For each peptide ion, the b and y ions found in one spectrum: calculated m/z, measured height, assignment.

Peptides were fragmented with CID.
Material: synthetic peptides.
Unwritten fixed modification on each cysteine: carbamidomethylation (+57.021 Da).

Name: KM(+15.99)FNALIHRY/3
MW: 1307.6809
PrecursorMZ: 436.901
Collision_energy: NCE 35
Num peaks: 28
182.081 11 y1
212.107 2 b3++
238.124 21 y3++
269.128 3 b4++
276.138 2 b2
294.666 33 y4++
304.647 10 b5++
338.182 15 y2
351.208 11 y5++
361.189 7 b6++
386.727 14 y6++
417.731 4 b7++
423.206 8 b3
443.748 1 y7++
475.241 100 y3
486.260 7 b8++
517.283 9 y8++
537.249 5 b4
564.311 11 b9++
588.325 93 y4
590.800 76 y9++
608.286 58 b5
701.409 7 y5
721.370 33 b6
772.446 3 y6
834.454 5 b7
886.489 1 y7
1033.558 1 y8

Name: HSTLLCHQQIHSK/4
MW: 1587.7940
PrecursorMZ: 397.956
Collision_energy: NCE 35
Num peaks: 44
117.576 1 y2++
124.406 1 y3+++
147.113 1 y1
162.101 1 y4+++
186.106 2 y3++
220.119 1 b4++
225.098 10 b2
234.145 9 y2
242.648 3 y4++
276.661 5 b5++
293.159 9 y7+++
306.677 1 y5++
326.146 10 b3
346.503 14 y8+++
356.676 1 b6++
369.178 3 b9+++
371.204 25 y3
384.198 18 y9+++
406.873 1 b10+++
421.892 9 y10+++
425.205 5 b7++
439.230 100 b4
439.236 100 y7++
452.559 7 b11+++
455.575 3 y11+++
481.570 15 b12+++
484.288 7 y4
484.586 7 y12+++
489.235 6 b8++
519.251 74 y8++
552.314 14 b5
553.264 22 b9++
575.793 32 y9++
609.806 5 b10++
612.346 2 y5
632.335 13 y10++
678.336 1 b11++
682.859 1 y11++
712.345 3 b6
726.375 1 y12++
740.405 5 y6
849.404 1 b7
877.464 1 y7
977.462 1 b8

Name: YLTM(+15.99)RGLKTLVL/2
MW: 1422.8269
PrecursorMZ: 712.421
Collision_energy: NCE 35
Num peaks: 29
231.170 2 y2
277.155 5 b2
344.254 1 y3
372.255 1 y7++
378.202 2 b3
426.226 1 b7++
445.302 3 y4
450.305 1 y8++
490.273 5 b8++
523.823 1 y9++
525.238 1 b4
540.797 17 b9++
573.397 8 y5
574.347 11 y10++
597.339 36 b10++
630.889 2 y11++
646.873 100 b11++
681.339 71 b5
686.481 1 y6
738.360 3 b6
743.503 2 y7
851.444 61 b7
899.604 2 y8
979.539 27 b8
1046.639 1 y9
1080.587 5 b9
1147.687 2 y10
1193.671 2 b10
1292.740 1 b11

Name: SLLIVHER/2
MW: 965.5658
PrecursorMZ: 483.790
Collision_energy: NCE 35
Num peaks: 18
175.119 4 y1
201.123 29 b2
270.648 5 y4++
304.162 12 y2
314.207 51 b3
327.190 11 y5++
332.213 1 b6++
383.732 100 y6++
427.292 20 b4
440.274 10 y7++
441.220 47 y3
526.360 7 b5
540.289 90 y4
653.373 70 y5
663.419 9 b6
766.457 43 y6
792.461 6 b7
879.541 1 y7

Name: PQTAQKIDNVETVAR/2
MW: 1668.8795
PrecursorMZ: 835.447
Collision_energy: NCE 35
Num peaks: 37
246.156 2 y2
327.166 9 b3
345.224 2 y3
384.224 1 b7++
398.203 6 b4
441.738 1 b8++
446.272 18 y4
452.230 1 y8++
526.262 12 b5
548.293 1 b10++
572.820 5 y10++
575.315 17 y5
612.815 1 b11++
636.849 4 y11++
654.357 19 b6
663.338 2 b12++
672.367 5 y12++
674.383 10 y6
722.891 37 y13++
748.391 1 b14++
767.441 16 b7
786.921 6 y14++
788.426 63 y7
882.468 30 b8
903.453 85 y8
996.511 4 b9
1016.537 100 y9
1095.579 8 b10
1144.632 61 y10
1224.622 11 b11
1272.691 23 y11
1325.670 3 b12
1343.728 20 y12
1424.738 5 b13
1444.775 22 y13
1495.775 6 b14
1572.834 1 y14

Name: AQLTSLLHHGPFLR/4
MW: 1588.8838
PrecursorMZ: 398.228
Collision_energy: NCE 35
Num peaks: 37
175.119 1 y1
200.103 11 b2
218.139 1 y3++
242.806 1 y6+++
266.666 1 y4++
288.203 1 y2
288.493 1 y7+++
295.176 2 y5++
313.187 1 b3
326.187 2 y8+++
334.522 1 b9+++
353.530 1 b10+++
363.706 2 y6++
363.882 2 y9+++
385.880 1 b11+++
392.893 1 y10+++
426.575 14 y11+++
432.235 7 y7++
432.751 7 b8++
435.271 1 y3
464.270 100 y12+++
472.598 1 b13+++
488.777 11 y8++
501.267 35 b5
501.280 35 b9++
506.956 4 y13+++
529.791 1 b10++
532.324 1 y4
545.319 2 y9++
578.317 1 b11++
588.835 8 y10++
589.346 9 y5
614.351 1 b6
639.359 2 y11++
726.405 1 y6
727.435 1 b7
863.464 1 y7

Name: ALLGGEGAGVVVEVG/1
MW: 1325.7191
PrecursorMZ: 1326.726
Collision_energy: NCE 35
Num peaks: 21
403.219 1 y4
412.255 1 b5
502.287 1 y5
541.298 1 b6
598.320 1 b7
601.356 1 y6
658.377 1 y7
669.357 4 b8
726.378 3 b9
729.414 1 y8
786.436 3 y9
825.446 25 b10
915.478 1 y10
924.515 41 b11
972.500 2 y11
1023.583 34 b12
1029.521 4 y12
1142.605 5 y13
1152.626 56 b13
1251.694 100 b14
1255.689 1 y14

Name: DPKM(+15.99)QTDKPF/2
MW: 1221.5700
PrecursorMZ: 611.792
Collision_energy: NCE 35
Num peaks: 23
213.087 1 b2
263.139 4 y2
304.158 1 y5++
341.182 1 b3
359.165 1 b6++
368.187 1 y6++
391.234 2 y3
416.679 1 b7++
441.705 1 y7++
480.726 1 b8++
488.217 1 b4
505.752 5 y8++
506.261 5 y4
529.253 1 b9++
554.279 100 y9++
616.276 1 b5
717.324 2 b6
735.367 1 y6
832.351 2 b7
882.403 2 y7
960.445 2 b8
1010.498 1 y8
1107.550 1 y9

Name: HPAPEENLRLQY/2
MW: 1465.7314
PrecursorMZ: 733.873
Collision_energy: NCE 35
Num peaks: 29
235.119 37 b2
306.156 5 b3
310.140 1 y2
388.172 1 b7++
403.209 1 b4
403.730 1 y6++
423.224 2 y3
468.251 1 y7++
522.765 2 b9++
532.251 1 b5
579.307 7 b10++
579.325 7 y4
581.299 55 y9++
616.817 19 y10++
643.336 25 b11++
661.294 2 b6
665.344 100 y11++
692.409 3 y5
775.337 1 b7
806.452 7 y6
888.421 1 b8
935.495 6 y7
1044.522 1 b9
1064.537 2 y8
1157.606 2 b10
1161.590 96 y9
1232.627 85 y10
1285.665 1 b11
1329.680 9 y11